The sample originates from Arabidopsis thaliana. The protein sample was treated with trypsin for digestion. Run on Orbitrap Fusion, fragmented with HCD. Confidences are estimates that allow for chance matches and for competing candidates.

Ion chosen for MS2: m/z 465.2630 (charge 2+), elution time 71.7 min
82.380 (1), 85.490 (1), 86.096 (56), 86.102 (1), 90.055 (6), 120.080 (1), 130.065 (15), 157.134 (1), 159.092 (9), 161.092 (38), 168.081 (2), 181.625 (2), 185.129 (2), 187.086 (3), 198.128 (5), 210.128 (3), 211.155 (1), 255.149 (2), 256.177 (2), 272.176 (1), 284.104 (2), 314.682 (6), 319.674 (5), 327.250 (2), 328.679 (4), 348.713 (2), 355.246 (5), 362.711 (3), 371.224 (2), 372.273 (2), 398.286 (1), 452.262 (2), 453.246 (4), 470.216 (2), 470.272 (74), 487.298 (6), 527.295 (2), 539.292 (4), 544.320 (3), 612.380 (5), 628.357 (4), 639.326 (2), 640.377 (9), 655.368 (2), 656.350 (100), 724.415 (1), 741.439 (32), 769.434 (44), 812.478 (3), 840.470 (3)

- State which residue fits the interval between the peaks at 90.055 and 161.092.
  The gap amounts to 71.037; the matching residue is alanine (A) at residue mass 71.037.

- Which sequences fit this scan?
  * RVVDWLAA	firm, 99%

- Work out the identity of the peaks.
  y1 +A = 90.055, y2 +A = 161.092, b2 +RV = 256.177, b3 +V = 355.246, b4 +D = 470.272, b5 +W = 656.350, b5 2+ = 328.679, b6 +L = 769.434, b7 +A = 840.470, b4-H2O = 452.262, b4-NH3 = 453.246, b5-NH3 = 639.326, b5-H2O 2+ = 319.674, a3 = 327.250, a5 = 628.357, a6 = 741.439, a7 = 812.478, internal-LA-CO = 157.134, internal-LA = 185.129, imm. L/I = 86.096, imm. W = 159.092